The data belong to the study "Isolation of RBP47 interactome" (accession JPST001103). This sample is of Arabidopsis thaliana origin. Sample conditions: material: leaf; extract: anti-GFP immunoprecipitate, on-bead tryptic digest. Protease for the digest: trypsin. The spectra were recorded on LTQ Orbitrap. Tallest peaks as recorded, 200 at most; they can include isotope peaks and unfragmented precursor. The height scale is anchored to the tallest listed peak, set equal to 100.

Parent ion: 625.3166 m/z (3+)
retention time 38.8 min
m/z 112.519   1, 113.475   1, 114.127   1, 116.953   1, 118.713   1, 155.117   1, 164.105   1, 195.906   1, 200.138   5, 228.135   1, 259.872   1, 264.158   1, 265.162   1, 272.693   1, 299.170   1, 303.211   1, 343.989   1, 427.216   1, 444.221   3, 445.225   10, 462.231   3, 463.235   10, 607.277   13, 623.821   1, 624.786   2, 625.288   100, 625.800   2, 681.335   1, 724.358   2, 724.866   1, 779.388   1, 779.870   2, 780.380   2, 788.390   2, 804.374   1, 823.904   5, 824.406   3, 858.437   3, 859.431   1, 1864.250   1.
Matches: {"NLAQSNSTTVGGTGPADRK": 0.90}
Formula: C75H128N26O30
Precursor error: -0.5 ppm
Cleavages seen: 5 of 18
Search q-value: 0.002
Neutral mass: 1872.928 Da
Explained peaks: a2 = 200.138, b2 = 228.135, b3 = 299.170, y2 = 303.211, y15^2 = 724.358, y15^2 isotope = 724.866, y16-H2O^2 = 779.388, y16-NH3^2 = 779.870, y16^2 = 788.390, y17^2 = 823.904, y17^2 isotope = 824.406, y9 = 858.437